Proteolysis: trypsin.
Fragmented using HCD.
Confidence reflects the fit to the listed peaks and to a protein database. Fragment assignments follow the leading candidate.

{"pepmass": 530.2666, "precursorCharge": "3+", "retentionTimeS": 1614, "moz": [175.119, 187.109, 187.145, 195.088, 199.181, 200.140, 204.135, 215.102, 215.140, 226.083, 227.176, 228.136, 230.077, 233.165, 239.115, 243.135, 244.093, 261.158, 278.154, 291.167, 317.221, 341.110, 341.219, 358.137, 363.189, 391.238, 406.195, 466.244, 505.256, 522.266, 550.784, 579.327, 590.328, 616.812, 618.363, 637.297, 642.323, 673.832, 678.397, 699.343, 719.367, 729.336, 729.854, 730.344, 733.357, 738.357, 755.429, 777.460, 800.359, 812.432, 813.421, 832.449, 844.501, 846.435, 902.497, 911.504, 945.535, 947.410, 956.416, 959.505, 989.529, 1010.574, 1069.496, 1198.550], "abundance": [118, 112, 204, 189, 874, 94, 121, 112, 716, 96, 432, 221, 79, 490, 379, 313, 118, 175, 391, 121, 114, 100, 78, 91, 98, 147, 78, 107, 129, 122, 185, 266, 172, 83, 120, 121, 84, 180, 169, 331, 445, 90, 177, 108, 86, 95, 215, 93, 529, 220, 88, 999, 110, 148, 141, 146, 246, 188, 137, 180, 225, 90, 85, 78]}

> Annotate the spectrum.
278.154 is y2 +MK | 391.238 is y3 +L | 618.363 is y5 +NI | 755.429 is y6 +H | 902.497 is y7 +F | 989.529 is y8 +S | 616.812 is y10++ +DQ | 673.832 is y11++ +N | 738.357 is y12++ +E | 243.135 is b2 +IE | 1198.550 is b10 | 550.784 is y9-NH3++ | 215.140 is a2 | 341.219 is internal-NIL | 358.137 is internal-NDQ

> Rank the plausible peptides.
IENDQSFHNILMK (0.99)